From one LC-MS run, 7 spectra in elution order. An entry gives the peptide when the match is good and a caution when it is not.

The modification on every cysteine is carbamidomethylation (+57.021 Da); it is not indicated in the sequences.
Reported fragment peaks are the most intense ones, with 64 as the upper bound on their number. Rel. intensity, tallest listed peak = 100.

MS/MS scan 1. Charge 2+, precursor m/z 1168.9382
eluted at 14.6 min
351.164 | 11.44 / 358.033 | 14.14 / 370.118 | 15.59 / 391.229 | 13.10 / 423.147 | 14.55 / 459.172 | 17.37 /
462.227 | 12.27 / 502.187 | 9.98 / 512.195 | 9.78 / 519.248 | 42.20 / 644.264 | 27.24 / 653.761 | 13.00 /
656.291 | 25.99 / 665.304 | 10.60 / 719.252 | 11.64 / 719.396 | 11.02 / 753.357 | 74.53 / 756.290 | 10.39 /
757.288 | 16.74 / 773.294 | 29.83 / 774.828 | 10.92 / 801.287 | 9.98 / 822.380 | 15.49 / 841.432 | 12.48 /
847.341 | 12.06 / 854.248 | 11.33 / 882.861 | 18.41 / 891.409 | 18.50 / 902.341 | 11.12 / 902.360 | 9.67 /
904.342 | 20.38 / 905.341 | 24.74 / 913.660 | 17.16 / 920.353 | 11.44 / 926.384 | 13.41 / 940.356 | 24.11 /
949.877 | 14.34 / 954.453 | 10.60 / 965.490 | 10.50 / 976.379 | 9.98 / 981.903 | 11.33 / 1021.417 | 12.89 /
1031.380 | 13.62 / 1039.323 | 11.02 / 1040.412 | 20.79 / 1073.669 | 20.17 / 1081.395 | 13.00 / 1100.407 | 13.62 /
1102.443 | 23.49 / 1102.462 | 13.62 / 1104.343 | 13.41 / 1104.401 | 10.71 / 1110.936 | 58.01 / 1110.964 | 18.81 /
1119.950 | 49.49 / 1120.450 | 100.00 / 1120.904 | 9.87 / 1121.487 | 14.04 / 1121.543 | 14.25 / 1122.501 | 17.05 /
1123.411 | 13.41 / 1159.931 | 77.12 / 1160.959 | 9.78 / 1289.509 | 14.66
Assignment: EEEAAGGEEESPDSS(+79.97)PHGEASR, 95%
Explained intensity: 48%
Order taken from the database: E2-A4, S11-S14, P16-H17, E19-R22
Identified fragments:
| m/z | ion |
|---|---|
| 370.118 | b(3)-H2O |
| 459.172 | b(4) |
| 462.227 | y(4) |
| 512.195 | b(5)-H2O |
| 519.248 | y(5) |
| 644.264 | b(7) |
| 653.761 | y(12)++ |
| 753.357 | y(7) |
| 773.294 | b(8) |
| 822.380 | y(8)-H3PO4 |
| 902.341 | b(9) |
| 902.360 | y(8)-H2O |
| 904.342 | y(17)++ |
| 920.353 | y(8) |
| 926.384 | y(19)-H3PO4++ |
| 1031.380 | b(10) |
| 1100.407 | b(11)-H2O |
| 1104.401 | y(21)++ |
| 1119.950 | precursor-H3PO4++ |
| 1120.450 | precursor-H3PO4++ isotope |
| 1121.487 | y(11)-H3PO4 |
| 1159.931 | precursor-H2O++ |

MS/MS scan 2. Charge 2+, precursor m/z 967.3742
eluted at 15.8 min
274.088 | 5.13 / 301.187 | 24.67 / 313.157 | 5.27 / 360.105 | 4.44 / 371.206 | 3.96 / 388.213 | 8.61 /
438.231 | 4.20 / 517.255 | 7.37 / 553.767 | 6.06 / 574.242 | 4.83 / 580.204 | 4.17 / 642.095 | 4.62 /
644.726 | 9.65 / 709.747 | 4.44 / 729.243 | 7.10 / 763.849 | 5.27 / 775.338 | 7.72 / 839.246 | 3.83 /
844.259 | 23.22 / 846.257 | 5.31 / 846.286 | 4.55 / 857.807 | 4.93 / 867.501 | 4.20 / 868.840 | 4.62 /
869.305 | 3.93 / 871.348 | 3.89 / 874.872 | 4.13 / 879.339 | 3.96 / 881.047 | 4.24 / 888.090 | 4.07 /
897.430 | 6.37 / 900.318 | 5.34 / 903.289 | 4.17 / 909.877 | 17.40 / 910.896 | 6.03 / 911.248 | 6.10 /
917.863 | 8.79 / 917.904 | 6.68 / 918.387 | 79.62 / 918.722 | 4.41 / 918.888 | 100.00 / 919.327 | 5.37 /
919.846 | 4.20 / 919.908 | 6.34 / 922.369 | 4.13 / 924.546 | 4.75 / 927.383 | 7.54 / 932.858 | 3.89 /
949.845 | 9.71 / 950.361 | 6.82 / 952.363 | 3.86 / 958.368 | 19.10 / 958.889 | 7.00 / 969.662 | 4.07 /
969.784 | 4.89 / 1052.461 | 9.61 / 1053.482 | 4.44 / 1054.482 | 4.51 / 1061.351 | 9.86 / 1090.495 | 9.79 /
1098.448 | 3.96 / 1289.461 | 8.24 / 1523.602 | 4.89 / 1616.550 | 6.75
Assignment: S(+79.97)RSTCGDSEVEEESPGK, 60%; or SRS(+79.97)TCGDSEVEEESPGK, 35%
The peaks do not settle the modification site.
Identified fragments, taking the likeliest candidate:
| m/z | ion |
|---|---|
| 301.187 | y(3) |
| 313.157 | b(3)-H3PO4 |
| 388.213 | y(4) |
| 517.255 | y(5) |
| 574.242 | b(5)-H3PO4 |
| 580.204 | b(10)++ |
| 644.726 | b(11)++ |
| 729.243 | b(6) |
| 775.338 | y(7) |
| 844.259 | b(7) |
| 874.872 | y(16)-H2O++ |
| 918.387 | precursor-H3PO4++ |
| 918.888 | precursor-H3PO4++ isotope |
| 958.368 | precursor-H2O++ |
| 1090.495 | y(10) |
| 1523.602 | y(14) |
| 1616.550 | b(14)-NH3 |

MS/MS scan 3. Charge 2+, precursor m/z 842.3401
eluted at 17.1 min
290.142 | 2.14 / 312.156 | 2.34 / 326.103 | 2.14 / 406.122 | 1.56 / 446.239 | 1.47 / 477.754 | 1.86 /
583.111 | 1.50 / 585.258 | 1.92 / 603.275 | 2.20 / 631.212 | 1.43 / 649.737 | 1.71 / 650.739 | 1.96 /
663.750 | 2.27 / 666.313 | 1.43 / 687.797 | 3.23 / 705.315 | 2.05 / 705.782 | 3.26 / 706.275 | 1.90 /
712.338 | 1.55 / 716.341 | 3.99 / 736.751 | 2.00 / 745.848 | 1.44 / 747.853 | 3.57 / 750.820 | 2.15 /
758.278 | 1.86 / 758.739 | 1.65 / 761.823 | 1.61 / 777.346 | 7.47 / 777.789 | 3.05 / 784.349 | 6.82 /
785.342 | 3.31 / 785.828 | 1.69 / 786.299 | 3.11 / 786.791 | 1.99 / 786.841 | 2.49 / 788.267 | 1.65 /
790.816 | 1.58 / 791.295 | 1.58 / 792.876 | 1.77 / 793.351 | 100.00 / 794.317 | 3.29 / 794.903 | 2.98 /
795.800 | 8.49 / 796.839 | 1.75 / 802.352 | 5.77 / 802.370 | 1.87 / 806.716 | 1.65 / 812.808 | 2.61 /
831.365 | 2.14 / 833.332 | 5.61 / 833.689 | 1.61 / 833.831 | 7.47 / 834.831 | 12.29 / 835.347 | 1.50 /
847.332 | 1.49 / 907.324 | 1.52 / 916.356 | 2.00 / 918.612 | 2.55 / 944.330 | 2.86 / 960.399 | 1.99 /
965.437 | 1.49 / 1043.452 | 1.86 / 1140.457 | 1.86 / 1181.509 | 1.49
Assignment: LCLSEHS(+79.97)SEDDRR, 70%; or LCLS(+79.97)EHSSEDDRR, 20%
The peaks do not settle the modification site.
Identified fragments, taking the likeliest candidate:
| m/z | ion |
|---|---|
| 446.239 | y(3) |
| 585.258 | b(5)-H2O |
| 603.275 | b(5) |
| 705.782 | y(11)++ |
| 777.346 | y(6) |
| 793.351 | precursor-H3PO4++ |
| 833.332 | precursor-H2O++ |
| 833.831 | precursor-NH3++ |
| 907.324 | b(7) |
| 944.330 | y(7) |
| 1140.457 | b(10)-H3PO4 |

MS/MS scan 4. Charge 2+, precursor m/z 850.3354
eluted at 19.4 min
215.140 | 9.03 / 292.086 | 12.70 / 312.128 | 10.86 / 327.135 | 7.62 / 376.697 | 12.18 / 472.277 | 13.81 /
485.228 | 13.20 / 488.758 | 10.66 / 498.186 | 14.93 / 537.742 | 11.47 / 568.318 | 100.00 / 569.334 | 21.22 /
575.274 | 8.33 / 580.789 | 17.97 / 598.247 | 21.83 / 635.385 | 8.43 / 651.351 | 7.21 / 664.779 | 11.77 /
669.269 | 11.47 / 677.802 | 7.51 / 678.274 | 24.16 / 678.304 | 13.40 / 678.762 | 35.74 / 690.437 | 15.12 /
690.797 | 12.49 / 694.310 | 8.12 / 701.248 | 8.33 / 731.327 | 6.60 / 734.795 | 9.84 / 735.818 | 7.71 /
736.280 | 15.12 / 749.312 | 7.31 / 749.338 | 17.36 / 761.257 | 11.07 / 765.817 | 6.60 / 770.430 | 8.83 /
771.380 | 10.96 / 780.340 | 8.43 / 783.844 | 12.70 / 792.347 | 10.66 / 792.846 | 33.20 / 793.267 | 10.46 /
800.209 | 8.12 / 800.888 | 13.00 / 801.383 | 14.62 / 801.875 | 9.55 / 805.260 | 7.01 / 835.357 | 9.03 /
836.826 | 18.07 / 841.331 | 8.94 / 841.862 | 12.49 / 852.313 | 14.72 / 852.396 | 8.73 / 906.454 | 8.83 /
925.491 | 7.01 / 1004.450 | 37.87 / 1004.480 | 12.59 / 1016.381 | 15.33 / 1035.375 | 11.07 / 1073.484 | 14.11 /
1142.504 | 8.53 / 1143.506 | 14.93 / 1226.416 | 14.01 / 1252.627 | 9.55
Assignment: TQDPSS(+79.97)PGTT(+79.97)PPQAR, 75%; or T(+79.97)QDPSSPGTT(+79.97)PPQAR, 10%
The peaks do not settle the modification site.
Identified fragments, taking the likeliest candidate:
| m/z | ion |
|---|---|
| 327.135 | b(3)-H2O |
| 568.318 | y(5) |
| 598.247 | b(6)-H3PO4 |
| 651.351 | y(6)-H3PO4 |
| 669.269 | y(12)-H2O++ |
| 678.274 | y(12)++ |
| 731.327 | y(6)-H2O |
| 749.338 | y(6) |
| 793.267 | b(7) |
| 841.331 | precursor-H2O++ |
| 1004.450 | y(9) |
| 1073.484 | y(10)-H3PO4 |

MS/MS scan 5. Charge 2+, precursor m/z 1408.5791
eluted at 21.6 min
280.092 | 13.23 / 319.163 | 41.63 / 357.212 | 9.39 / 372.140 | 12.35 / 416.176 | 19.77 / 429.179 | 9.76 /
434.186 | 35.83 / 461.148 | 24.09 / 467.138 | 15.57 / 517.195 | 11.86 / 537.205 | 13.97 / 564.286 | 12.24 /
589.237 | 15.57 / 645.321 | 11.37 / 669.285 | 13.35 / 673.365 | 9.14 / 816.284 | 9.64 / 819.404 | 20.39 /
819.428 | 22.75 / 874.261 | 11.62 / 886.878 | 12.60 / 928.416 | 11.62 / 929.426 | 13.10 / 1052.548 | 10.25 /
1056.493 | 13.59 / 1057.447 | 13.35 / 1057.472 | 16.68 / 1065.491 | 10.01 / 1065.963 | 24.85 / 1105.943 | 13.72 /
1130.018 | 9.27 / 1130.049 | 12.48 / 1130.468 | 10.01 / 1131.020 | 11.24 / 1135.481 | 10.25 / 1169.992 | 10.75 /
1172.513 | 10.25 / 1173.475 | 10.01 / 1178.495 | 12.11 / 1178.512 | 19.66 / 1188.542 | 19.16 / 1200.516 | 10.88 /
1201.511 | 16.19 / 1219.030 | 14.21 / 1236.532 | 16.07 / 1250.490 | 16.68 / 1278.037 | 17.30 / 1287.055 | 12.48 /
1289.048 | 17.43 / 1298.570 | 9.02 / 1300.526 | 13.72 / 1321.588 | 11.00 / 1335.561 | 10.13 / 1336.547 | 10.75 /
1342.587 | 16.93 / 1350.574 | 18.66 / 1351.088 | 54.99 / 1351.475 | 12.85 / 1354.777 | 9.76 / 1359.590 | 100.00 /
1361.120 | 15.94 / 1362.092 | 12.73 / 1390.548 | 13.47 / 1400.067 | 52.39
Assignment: ESEDKPEIEDVGS(+79.97)DEEEEKKDGDK, 90%
Explained intensity: 48%
Order taken from the database: E1-S2, E3-D4, P6-I8, V11-S13, D14-E17, E18-K20, D23-K24
Identified fragments:
| m/z | ion |
|---|---|
| 319.163 | y(3) |
| 416.176 | y(4)-H2O |
| 434.186 | y(4) |
| 461.148 | b(4) |
| 589.237 | b(5) |
| 669.285 | b(6)-NH3 |
| 673.365 | y(6)-NH3 |
| 819.428 | y(7) |
| 928.416 | b(8) |
| 929.426 | b(8) isotope |
| 1057.472 | b(9) |
| 1065.491 | y(19)-H3PO4++ |
| 1105.943 | y(19)-NH3++ |
| 1169.992 | y(20)-NH3++ |
| 1172.513 | b(10) |
| 1178.512 | y(20)++ |
| 1188.542 | y(10)-H2O |
| 1200.516 | b(21)-H3PO4++ |
| 1278.037 | b(22)++ |
| 1300.526 | y(22)++ |
| 1321.588 | y(11) |
| 1335.561 | y(23)-NH3++ |
| 1359.590 | precursor-H3PO4++ |
| 1400.067 | precursor-NH3++ |

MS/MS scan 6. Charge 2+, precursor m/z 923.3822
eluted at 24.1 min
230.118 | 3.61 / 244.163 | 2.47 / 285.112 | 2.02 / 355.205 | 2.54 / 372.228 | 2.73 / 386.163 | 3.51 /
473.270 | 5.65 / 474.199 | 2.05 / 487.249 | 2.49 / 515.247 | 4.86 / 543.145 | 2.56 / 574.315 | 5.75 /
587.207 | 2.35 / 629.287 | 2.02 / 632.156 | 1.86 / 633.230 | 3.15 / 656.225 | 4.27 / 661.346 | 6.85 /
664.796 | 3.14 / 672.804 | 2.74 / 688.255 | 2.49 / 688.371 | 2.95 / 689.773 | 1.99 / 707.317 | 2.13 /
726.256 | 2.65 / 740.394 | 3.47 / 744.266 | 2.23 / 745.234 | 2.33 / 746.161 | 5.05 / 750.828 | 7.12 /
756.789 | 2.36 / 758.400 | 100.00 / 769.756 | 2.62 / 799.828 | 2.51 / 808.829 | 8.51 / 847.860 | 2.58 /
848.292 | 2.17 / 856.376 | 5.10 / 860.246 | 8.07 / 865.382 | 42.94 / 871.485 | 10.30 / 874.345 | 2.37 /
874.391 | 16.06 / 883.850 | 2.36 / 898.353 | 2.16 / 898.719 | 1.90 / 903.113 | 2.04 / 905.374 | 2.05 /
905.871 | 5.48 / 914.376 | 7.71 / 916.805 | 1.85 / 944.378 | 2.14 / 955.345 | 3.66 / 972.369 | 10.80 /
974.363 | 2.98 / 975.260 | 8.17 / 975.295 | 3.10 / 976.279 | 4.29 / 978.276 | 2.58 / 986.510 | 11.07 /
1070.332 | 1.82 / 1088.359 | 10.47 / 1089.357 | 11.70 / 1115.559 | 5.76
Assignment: TQSSS(+79.97)CEDLPSTTQPK, 55%; or TQSS(+79.97)SCEDLPSTTQPK, 25%; or TQS(+79.97)SSCEDLPSTTQPK, 15%
The peaks do not settle the modification site.
Identified fragments, taking the likeliest candidate:
| m/z | ion |
|---|---|
| 230.118 | b(2) |
| 244.163 | y(2) |
| 372.228 | y(3) |
| 386.163 | b(4)-H2O |
| 473.270 | y(4) |
| 515.247 | int PSTTQ |
| 574.315 | y(5) |
| 629.287 | y(11)-H2O++ |
| 633.230 | b(6)-H3PO4 |
| 661.346 | y(6) |
| 672.804 | y(12)-H3PO4++ |
| 740.394 | y(7)-H2O |
| 756.789 | y(13)-NH3++ |
| 758.400 | y(7) |
| 799.828 | y(14)-H2O++ |
| 808.829 | y(14)++ |
| 860.246 | b(7) |
| 871.485 | y(8) |
| 874.391 | precursor-H3PO4++ |
| 914.376 | precursor-H2O++ |
| 975.260 | b(8) |
| 986.510 | y(9) |
| 1070.332 | b(9)-H2O |
| 1088.359 | b(9) |
| 1089.357 | b(9) isotope |
| 1115.559 | y(10) |

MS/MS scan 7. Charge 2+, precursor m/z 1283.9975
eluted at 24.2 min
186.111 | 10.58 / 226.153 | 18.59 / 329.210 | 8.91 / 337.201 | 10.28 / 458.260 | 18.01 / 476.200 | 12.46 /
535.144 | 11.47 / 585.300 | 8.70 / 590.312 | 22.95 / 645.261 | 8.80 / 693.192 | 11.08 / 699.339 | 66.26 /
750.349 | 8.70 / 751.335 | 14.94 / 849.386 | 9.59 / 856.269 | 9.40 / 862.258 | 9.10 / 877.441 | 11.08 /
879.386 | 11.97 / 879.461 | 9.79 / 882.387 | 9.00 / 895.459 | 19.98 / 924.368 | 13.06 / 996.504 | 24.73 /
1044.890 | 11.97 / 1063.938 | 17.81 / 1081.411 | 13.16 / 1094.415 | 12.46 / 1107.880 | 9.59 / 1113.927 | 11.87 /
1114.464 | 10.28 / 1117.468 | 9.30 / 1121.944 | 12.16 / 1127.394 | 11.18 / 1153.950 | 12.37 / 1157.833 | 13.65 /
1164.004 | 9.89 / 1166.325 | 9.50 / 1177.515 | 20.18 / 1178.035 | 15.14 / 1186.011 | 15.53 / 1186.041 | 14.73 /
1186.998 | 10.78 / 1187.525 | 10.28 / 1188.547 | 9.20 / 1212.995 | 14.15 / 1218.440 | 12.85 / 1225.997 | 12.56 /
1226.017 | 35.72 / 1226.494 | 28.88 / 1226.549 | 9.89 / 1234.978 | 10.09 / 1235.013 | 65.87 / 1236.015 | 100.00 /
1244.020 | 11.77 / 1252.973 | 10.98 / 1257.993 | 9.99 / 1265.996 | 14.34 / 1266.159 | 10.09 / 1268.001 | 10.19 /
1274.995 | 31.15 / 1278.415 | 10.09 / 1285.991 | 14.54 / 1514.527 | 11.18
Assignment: RPTETNPVTS(+79.97)NS(+79.97)DEECNETVK, 85%
Explained intensity: 29%
Order taken from the database: R1-T5, P7-V8, S10-E14, N17-K21
Identified fragments:
| m/z | ion |
|---|---|
| 337.201 | b(3)-H2O |
| 458.260 | y(4)-H2O |
| 585.300 | b(5) |
| 590.312 | y(5) |
| 699.339 | b(6) |
| 750.349 | y(6) |
| 877.441 | b(8)-H2O |
| 879.386 | y(7) |
| 895.459 | b(8) |
| 996.504 | b(9) |
| 1235.013 | precursor-H3PO4++ |
| 1274.995 | precursor-H2O++ |

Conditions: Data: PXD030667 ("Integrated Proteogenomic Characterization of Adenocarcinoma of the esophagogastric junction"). The material is from Homo sapiens. Enzyme used for proteolysis: trypsin. Source instrument: autoflex.